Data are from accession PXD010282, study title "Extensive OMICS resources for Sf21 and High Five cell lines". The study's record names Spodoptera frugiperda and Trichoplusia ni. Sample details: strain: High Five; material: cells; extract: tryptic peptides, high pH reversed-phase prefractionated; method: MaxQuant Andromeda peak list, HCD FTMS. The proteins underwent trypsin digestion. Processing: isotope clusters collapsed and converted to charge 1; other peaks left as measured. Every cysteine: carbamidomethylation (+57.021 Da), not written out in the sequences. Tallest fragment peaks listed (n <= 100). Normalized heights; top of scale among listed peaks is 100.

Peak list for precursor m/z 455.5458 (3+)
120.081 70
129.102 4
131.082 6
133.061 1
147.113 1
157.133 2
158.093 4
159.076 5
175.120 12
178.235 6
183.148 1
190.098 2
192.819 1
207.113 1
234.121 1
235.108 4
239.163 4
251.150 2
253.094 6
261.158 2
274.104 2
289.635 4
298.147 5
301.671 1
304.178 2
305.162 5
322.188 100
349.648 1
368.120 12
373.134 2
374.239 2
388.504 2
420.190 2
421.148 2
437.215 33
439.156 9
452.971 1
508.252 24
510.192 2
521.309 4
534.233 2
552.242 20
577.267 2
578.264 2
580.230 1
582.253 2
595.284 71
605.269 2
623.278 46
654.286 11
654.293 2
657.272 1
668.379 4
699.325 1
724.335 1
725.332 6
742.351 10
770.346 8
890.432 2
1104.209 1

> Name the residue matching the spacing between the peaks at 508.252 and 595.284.
That is a gap of 87.032, so it matches serine (S) (residue mass 87.032).

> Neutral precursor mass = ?
It comes to 1363.616 Da, via (m/z − 1.00728) × 3.

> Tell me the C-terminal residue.
R, that is, arginine.

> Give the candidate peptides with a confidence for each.
- ALHDDAFSADFR 0.99

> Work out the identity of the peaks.
322.19 = b3; 595.28 = y5; 120.08 = immonium F; 623.28 = b6; 437.22 = b4; 508.25 = y4; 552.24 = b5; 368.12 = internal HDD; 175.12 = y1; 742.35 = y6; 439.16 = internal HDDA; 770.35 = b7; 253.09 = internal HD; 725.33 = y6-NH3; 131.08 = internal SA-CO; 298.15 = y5++; 159.08 = internal SA; 305.16 = y2-NH3; 235.11 = internal FS; 289.64 = y5-NH3++; 158.09 = y1-NH3; 605.27 = b6-H2O; 304.18 = b3-H2O; 534.23 = b5-H2O; 157.13 = a2; 420.19 = y3-NH3; 251.15 = internal LH; 274.10 = internal SAD; 577.27 = y5-H2O; 207.11 = internal FS-CO; 724.34 = y6-H2O

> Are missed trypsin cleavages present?
No missed sites.